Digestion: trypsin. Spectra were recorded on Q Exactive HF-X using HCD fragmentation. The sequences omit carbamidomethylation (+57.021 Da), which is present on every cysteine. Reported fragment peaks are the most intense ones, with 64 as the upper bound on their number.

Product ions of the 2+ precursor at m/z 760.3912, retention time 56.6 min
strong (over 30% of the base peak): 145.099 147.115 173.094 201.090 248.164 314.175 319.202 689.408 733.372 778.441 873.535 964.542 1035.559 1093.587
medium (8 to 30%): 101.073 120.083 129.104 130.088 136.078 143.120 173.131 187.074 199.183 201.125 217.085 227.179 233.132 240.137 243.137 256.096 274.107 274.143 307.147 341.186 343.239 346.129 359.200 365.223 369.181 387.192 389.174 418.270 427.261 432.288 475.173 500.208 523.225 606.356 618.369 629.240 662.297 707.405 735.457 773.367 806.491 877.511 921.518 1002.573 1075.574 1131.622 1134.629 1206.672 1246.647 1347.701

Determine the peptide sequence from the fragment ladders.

The precursor appears at m/z 760.3912 with charge 2+; its neutral mass is 1518.768 Da.

The y ladder begins at 19.018 (water plus a proton) and is read from the C-terminus:
y1 147.115: +128.097 = K
y2 248.164: +101.049 = T
y3 319.202: +71.038 = A
y4 432.288: +113.086 = L/I
y5 618.369: +186.081 = W
y6 689.408: +71.039 = A
y8 873.535: +184.127 = maybe A + L/I; order not shown
y9 1002.573: +129.038 = E
y10 1131.622: +129.049 = E
y11 1246.647: +115.025 = D
y12 1347.701: +101.054 = T
MH+ exceeds the last y ion by 172.07, corresponding to maybe A + T; order not shown

Take a proton (1.007) as the start and read the b series from the N-terminus:
b2 173.094: +172.087 = maybe A + T; order not shown
b3 274.143: +101.049 = T
b4 389.174: +115.031 = D

Together the steps give [172.087]TDEE[184.127]AWLATK, with each open stretch written as its mass. Any L could be I.

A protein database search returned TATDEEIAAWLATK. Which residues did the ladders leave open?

TA accounts for the 172.087 gap (calc. 172.085).
IA accounts for the 184.127 gap (calc. 184.121).
Peptide mass: 1518.757 Da (calculated).

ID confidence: high, 90%
Annotation: 129.104 = y1-H2O+ | 130.088 = y1-NH3+ | 145.099 = a2+ | 147.115 = y1+ | 173.094 = b2+ | 248.164 = y2+ | 274.143 = b3+ | 319.202 = y3+ | 346.129 = internal-TDE | 389.174 = b4+ | 432.288 = y4+ | 475.173 = internal-TDEE | 500.208 = b5-H2O+ | 618.369 = y5+ | 689.408 = y6+ | 873.535 = y8+ | 1002.573 = y9+ | 1131.622 = y10+ | 1246.647 = y11+ | 1347.701 = y12+
Likely also present: AELIESVATSTGLTK, 2+, precursor 760.42. Ions: 201.090 = b2+ | 314.175 = b3+ | 418.270 = y4+ | 427.261 = b4+ | 606.356 = y6+ | 707.405 = y7+ | 778.441 = y8+ | 877.511 = y9+ | 964.542 = y10+ | 1093.587 = y11+ | 1206.672 = y12+